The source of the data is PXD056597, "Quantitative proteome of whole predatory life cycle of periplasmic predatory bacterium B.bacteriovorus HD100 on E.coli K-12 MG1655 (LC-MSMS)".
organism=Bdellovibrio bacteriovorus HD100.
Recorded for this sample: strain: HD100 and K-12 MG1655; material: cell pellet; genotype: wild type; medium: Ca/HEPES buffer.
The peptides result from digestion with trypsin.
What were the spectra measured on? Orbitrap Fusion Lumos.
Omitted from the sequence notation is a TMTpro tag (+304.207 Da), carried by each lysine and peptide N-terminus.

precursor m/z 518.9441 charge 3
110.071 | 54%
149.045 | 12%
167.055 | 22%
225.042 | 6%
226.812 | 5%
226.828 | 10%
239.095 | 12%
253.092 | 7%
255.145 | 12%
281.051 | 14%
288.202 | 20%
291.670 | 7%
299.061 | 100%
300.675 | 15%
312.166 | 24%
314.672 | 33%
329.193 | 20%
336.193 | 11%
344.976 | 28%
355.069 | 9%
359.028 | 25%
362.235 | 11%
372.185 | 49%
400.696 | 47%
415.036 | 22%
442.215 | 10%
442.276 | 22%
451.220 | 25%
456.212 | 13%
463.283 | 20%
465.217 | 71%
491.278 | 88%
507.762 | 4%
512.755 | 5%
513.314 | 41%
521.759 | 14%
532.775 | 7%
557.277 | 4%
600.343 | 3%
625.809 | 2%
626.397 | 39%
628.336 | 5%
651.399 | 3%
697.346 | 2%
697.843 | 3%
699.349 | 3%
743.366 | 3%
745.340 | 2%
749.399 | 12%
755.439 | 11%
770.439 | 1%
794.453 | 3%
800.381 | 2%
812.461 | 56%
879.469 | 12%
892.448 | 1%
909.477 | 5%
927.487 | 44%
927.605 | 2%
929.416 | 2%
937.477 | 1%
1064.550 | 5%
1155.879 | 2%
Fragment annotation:
* 329.193 = y3 +GPR
* 442.276 = y4 +I
* 513.314 = y5 +A
* 626.397 = y6 +L
* 755.439 = y7 +E
* 812.461 = y8 +G
* 927.487 = y9 +D
* 1064.550 = y10 +H
* 532.775 = y10++
* 362.235 = b1 +G
* 491.278 = b2 +E
* 628.336 = b3 +H
* 314.672 = b3++
* 743.366 = b4 +D
* 372.185 = b4++
* 800.381 = b5 +G
* 400.696 = b5++
* 465.217 = b6++ +E
* 521.759 = b7++ +L
* 557.277 = b8++ +A
* 255.145 = y2-NH3
* 312.166 = y3-NH3
* 794.453 = y8-H2O
* 909.477 = y9-H2O
* 456.212 = b6-H2O++
* 512.755 = b7-H2O++
* 463.283 = a2
* 600.343 = a3
* 253.092 = internal-HD
* 110.071 = imm H
Call: GEHDGELAIGPR
Confidence: 0.99
Other possibilities: none in contention
Mods: only the fixed ones
Protein's organism: Bdellovibrio bacteriovorus
Measured neutral mass: 1553.810 Da
Order not shown by the fragments: G10-R12